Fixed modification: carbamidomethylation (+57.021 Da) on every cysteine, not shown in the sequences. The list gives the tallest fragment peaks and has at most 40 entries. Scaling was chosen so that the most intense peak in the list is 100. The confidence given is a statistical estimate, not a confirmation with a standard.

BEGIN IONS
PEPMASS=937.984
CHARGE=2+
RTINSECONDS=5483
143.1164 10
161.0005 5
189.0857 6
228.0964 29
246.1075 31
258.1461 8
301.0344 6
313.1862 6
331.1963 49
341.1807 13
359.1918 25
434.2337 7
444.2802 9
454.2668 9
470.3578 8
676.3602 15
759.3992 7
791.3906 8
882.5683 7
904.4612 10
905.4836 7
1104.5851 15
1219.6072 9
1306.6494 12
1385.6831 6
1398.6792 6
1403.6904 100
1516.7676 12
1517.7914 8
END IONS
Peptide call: TSGILPSDSLIDEIATSR
Posterior probability: 99%
PTMs: none
Cleavages seen: 11 of 17
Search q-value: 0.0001
Taxon: Nitrospira moscoviensis
Observed mass: 1873.953 Da
Residues whose order the peaks leave open: T1-S2, S9-L10, E13-I14, A15-R18
Ions assigned: [(189.0857, "b2"), (228.0964, "b3-18"), (246.1075, "b3"), (258.1461, "internal SGI"), (331.1963, "a4"), (341.1807, "b4-18"), (359.1918, "b4"), (434.2337, "y4"), (454.2668, "b5-18"), (676.3602, "y6"), (791.3906, "y7"), (904.4612, "y8"), (1104.5851, "y10"), (1219.6072, "y11"), (1306.6494, "y12"), (1385.6831, "y13-18"), (1403.6904, "y13"), (1516.7676, "y14")]

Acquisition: Sample organism: Nitrospira moscoviensis. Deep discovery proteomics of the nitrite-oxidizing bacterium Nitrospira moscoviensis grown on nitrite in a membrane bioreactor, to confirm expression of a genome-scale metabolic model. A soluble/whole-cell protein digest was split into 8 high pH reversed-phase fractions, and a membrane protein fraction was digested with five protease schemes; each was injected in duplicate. Conditions of this sample: run type: fraction series; strain: M-1; genome: NZ_CP011801.1; material: cells; medium: NOB mineral salts medium with nitrite; setting: membrane bioreactor, steady state; extract: soluble protein fraction, high pH reversed-phase fractionated; fraction: high pH fraction 4. Protease for the digest: trypsin. Recorded on Q Exactive.